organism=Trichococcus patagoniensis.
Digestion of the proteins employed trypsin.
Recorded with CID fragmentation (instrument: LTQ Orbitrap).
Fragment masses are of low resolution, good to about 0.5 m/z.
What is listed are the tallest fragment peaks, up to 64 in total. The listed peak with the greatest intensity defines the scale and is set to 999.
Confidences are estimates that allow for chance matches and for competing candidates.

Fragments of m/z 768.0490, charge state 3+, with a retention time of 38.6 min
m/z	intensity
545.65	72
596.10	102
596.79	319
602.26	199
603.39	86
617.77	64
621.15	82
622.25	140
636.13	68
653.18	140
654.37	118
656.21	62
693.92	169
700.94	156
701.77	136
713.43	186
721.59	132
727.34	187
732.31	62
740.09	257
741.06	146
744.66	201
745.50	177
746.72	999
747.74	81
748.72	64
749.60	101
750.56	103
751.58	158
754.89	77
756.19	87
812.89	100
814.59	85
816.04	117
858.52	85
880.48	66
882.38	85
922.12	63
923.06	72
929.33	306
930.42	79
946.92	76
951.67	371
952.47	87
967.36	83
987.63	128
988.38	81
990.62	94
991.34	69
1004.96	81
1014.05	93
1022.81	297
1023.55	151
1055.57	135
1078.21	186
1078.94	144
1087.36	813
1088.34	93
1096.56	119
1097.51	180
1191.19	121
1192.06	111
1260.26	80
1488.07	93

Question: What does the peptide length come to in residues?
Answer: The peptide is 19 residues long.

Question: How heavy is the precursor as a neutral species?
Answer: 2301.125 Da, where the mass equals 3 times (m/z − 1.00728).

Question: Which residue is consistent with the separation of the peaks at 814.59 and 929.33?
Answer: For a gap of 114.74, the match is aspartate (D), with residue mass 115.03.

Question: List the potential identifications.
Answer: {"KEAEEM(+15.99)AYEYLDIVGLREK": "confident, 99%"}

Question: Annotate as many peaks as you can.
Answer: y(5) (602.26) | b(12)++ (744.66) | y(12)++ (749.60) | y(7) (814.59) | y(14)++ (858.52) | y(15)++ (923.06) | y(8) (929.33) | y(8) isotope (930.42) | y(16)++ (987.63) | b(17)-H2O++ (1004.96) | b(17)++ or y(17)-H2O++ (1014.05) | y(17)++ (1022.81) | y(18)++ (1087.36) | b(9) (1097.51) | b(10) (1260.26)

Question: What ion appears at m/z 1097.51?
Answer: Ion b(9) is the peak at m/z 1097.51: the first 9 residues (KEAEEMAYE), charge 1+.

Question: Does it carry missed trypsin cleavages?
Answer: n = 2; after K1 and R17.